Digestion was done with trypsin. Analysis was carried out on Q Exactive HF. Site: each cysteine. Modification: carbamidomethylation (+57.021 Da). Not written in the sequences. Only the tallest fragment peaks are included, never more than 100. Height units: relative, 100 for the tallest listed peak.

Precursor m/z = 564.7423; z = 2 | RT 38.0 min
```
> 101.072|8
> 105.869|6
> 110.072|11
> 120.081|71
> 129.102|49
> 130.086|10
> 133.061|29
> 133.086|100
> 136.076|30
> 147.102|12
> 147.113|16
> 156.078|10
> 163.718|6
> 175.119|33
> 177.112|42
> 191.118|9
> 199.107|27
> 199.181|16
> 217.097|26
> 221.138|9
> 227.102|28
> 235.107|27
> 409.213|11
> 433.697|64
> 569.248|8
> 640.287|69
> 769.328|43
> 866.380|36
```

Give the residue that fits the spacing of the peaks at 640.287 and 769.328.
Difference 129.041, in line with glutamate (E) (residue mass 129.043).

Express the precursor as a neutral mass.
Neutral mass: 1127.470 Da; formula: (m/z − 1.00728) × 2.

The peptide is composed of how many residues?
Residues: 9.

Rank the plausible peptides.
FDPEACSFR - near certain

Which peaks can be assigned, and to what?
120.081 imm F | 175.119 y1+ | 199.107 internal-PE-CO | 227.102 internal-PE | 235.107 a2+ | 409.213 y3+ | 433.697 y7++ | 569.248 y4+ | 640.287 y5+ | 769.328 y6+ | 866.380 y7+

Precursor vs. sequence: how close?
The error is -0.5 ppm relative to the theoretical m/z of 564.7426.

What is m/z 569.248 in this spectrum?
You are looking at y4+ at m/z 569.248, which corresponds to the last 4 residues (CSFR), charge 1+.

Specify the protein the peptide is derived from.
Fibroblast growth factor (A0A8D1YZG4), residues 116 to 124; the same sequence is also encoded elsewhere (other genes: 1).